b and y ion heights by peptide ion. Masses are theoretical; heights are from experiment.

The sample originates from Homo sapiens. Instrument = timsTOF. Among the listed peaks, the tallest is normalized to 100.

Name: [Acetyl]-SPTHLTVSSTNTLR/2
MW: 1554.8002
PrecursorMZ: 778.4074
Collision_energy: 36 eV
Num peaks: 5
288.203 36 y2
679.341 50 b6
778.405 98 y7
778.409 100 b7
1167.564 11 b11

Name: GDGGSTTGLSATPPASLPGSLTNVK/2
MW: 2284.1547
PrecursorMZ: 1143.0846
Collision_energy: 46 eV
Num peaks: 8
576.226 59 b7
746.332 33 b9
815.462 48 y8
904.401 31 b11
1005.448 100 b12
1015.578 38 y10
1280.721 22 y13
1539.838 36 y16

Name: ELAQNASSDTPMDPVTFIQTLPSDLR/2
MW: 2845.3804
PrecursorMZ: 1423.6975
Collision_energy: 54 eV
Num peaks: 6
403.230 67 y3
587.315 100 y5
700.399 39 y6
929.505 49 y8
1017.448 12 b10
1189.658 21 y10

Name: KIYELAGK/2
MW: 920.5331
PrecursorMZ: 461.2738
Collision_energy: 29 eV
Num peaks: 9
275.171 80 y3
388.255 43 y4
405.250 33 b3
517.298 84 y5
647.376 57 b5
680.361 48 y6
718.413 85 b6
775.435 39 b7
793.445 100 y7

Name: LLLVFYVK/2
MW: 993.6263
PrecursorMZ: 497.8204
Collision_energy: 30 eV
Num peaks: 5
227.175 11 b2
340.259 13 b3
655.381 100 y5
768.465 25 y6
881.549 11 y7

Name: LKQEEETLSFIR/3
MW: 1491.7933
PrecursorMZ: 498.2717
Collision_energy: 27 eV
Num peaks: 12
242.186 39 b2
429.714 71 b7^2+
435.271 63 y3
486.256 88 b8^2+
499.287 31 b4
522.303 100 y4
628.330 45 b5
635.388 23 y5
690.362 43 y11^2+
736.435 33 y6
757.373 34 b6
858.420 38 b7

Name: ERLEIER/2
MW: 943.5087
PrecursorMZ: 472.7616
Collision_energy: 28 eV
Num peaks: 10
286.151 100 b2
304.162 46 y2
399.235 59 b3
417.246 49 y3
528.278 89 b4
546.288 51 y4
641.362 99 b5
659.372 45 y5
770.404 67 b6
815.473 43 y6

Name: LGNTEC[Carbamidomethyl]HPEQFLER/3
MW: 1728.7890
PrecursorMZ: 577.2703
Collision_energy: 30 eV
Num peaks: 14
417.246 87 y3
519.719 53 b9^2+
528.267 88 y8^2+
564.314 66 y4
608.282 98 y9^2+
672.804 79 y10^2+
692.373 46 y5
723.328 81 y11^2+
780.349 100 y12^2+
808.860 49 y13^2+
821.415 26 y6
918.468 66 y7
1055.527 41 y8
1215.557 22 y9

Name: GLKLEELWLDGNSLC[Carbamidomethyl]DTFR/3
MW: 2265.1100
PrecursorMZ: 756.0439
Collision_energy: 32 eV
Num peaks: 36
299.208 38 b3
322.187 31 y2
349.650 94 y5^2+
406.192 43 y6^2+
412.292 24 b4
423.235 34 y3
485.274 74 b8^2+
506.729 55 y8^2+
535.240 40 y9^2+
538.262 35 y4
541.334 31 b5
541.816 35 b9^2+
592.754 43 y10^2+
599.329 39 b10^2+
627.840 35 b11^2+
649.296 56 y11^2+
670.377 45 b6
698.293 100 y5
728.378 60 b13^2+
742.335 44 y12^2+
783.461 53 b7
798.877 23 y13^2+
811.377 33 y6
863.399 19 y14^2+
898.409 68 y7
922.448 50 b16^2+
969.540 61 b8
972.972 44 b17^2+
1012.452 16 y8
1069.473 18 y9
1082.625 12 b9
1184.500 24 y10
1197.651 28 b10
1254.673 21 b11
1297.584 20 y11
1483.663 16 y12

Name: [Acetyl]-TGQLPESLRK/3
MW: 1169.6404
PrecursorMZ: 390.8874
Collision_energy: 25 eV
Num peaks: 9
252.169 26 y4^2+
303.214 35 y2
416.298 100 y3
503.330 67 y4
514.298 53 y9^2+
539.282 37 b5
632.373 33 y5
668.325 36 b6
755.357 64 b7

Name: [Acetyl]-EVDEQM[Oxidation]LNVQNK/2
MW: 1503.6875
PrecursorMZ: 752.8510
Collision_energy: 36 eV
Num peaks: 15
386.156 58 b3
389.214 100 y3
488.283 36 y4
515.198 69 b4
602.326 65 y5
643.257 40 b5
715.410 64 y6
790.292 49 b6
862.445 29 y7
903.376 28 b7
990.504 34 y8
1017.419 23 b8
1119.546 22 y9
1234.573 33 y10
1244.546 24 b10

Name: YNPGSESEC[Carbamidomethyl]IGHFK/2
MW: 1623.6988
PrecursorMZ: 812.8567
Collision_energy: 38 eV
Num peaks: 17
278.114 100 b2
431.240 49 y3
432.188 27 b4
488.262 61 y4
519.220 34 b5
601.346 23 y5
648.262 18 b6
735.294 17 b7
761.376 16 y6
864.337 13 b8
890.419 21 y7
977.451 41 y8
1106.494 22 y9
1137.452 15 b10
1193.526 27 y10
1250.547 38 y11
1347.600 49 y12

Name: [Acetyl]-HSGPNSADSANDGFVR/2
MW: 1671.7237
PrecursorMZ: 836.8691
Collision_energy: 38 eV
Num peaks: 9
324.130 100 b3
478.277 39 y4
593.304 33 y5
693.295 48 b7
865.416 97 y8
1138.512 45 y11
1195.461 62 b12
1349.608 42 y13
1406.630 47 y14